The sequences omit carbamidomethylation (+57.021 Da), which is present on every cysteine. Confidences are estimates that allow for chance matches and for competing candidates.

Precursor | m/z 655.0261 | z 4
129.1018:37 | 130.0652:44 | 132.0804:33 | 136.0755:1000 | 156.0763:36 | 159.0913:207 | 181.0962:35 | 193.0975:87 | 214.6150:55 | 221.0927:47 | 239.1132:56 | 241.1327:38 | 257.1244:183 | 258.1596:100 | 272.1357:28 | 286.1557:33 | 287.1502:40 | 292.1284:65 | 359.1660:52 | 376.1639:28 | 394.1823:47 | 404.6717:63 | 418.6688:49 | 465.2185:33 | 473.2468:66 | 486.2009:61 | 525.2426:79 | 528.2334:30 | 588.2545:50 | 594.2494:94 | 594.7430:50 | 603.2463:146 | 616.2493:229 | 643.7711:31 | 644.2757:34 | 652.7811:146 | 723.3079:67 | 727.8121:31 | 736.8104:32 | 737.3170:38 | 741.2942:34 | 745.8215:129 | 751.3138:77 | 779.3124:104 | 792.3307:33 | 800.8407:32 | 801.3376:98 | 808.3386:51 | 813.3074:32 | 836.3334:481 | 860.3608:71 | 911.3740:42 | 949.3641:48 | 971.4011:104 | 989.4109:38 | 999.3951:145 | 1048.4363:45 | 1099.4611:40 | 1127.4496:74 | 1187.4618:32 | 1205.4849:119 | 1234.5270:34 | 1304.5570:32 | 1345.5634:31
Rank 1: DRSPCYGYQWVSEEHEEAHHT
Chance of being right: 99%
Elemental formula: C112H153N33O39S; Monoisotopic mass: 2616.0724 Da; Precursor error: +1.1 ppm; Intensity explained: 83%; Cleavages seen: 15 of 20; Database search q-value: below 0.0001; Protein match: Alpha-2-macroglobulin (A2M, P01023); Residues: 427-447; Species: Homo sapiens; Neutral mass: 2616.075 Da; Termini: one end was not made by the enzyme; Residues the ladder does not order: D1-R2, P4-C5, S12-E13, H20-T21
Annotation:
129.1018:37 ? | 130.0652:44 ? | 132.0804:33 ? | 136.0755:1000 imm Y | 156.0763:36 ? | 159.0913:207 imm W | 181.0962:35 ? | 193.0975:87 int YG-CO | 214.6150:55 ? | 221.0927:47 int YG | 239.1132:56 y2-H2O | 241.1327:38 ? | 257.1244:183 y2 | 258.1596:100 int WV-CO | 272.1357:28 b2 | 286.1557:33 int WV | 287.1502:40 ? | 292.1284:65 int YQ | 359.1660:52 b3 | 376.1639:28 ? | 394.1823:47 y3 | 404.6717:63 ? | 418.6688:49 b7^2 | 465.2185:33 y4 | 473.2468:66 ? | 486.2009:61 y8-H2O^2 | 525.2426:79 ? | 528.2334:30 ? | 588.2545:50 a5 | 594.2494:94 y10-H2O^2 | 594.7430:50 ? | 603.2463:146 y10^2 | 616.2493:229 b5 | 643.7711:31 y11-H2O^2 | 644.2757:34 y11-H2O^2+i | 652.7811:146 y11^2 | 723.3079:67 y6 | 727.8121:31 ? | 736.8104:32 y12-H2O^2 | 737.3170:38 y12-H2O^2+i | 741.2942:34 ? | 745.8215:129 y12^2 | 751.3138:77 a6 | 779.3124:104 b6 | 792.3307:33 ? | 800.8407:32 y13-H2O^2 | 801.3376:98 y13-NH3^2 | 808.3386:51 a7 | 813.3074:32 ? | 836.3334:481 b7 | 860.3608:71 y7 | 911.3740:42 y15-NH3^2 | 949.3641:48 ? | 971.4011:104 y8-H2O | 989.4109:38 y8 | 999.3951:145 b8 | 1048.4363:45 ? | 1099.4611:40 a9 | 1127.4496:74 b9 | 1187.4618:32 y10-H2O | 1205.4849:119 y10 | 1234.5270:34 ? | 1304.5570:32 y11 | 1345.5634:31 ?

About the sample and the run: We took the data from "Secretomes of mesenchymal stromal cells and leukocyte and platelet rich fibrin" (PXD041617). Taxonomy: Homo sapiens. Sample details: material: L-PRF conditioned medium; extract: conditioned medium, 3 kDa ultrafiltration. For digestion, trypsin was used. For these measurements the instrument was LTQ Orbitrap Elite and fragmentation was done by HCD.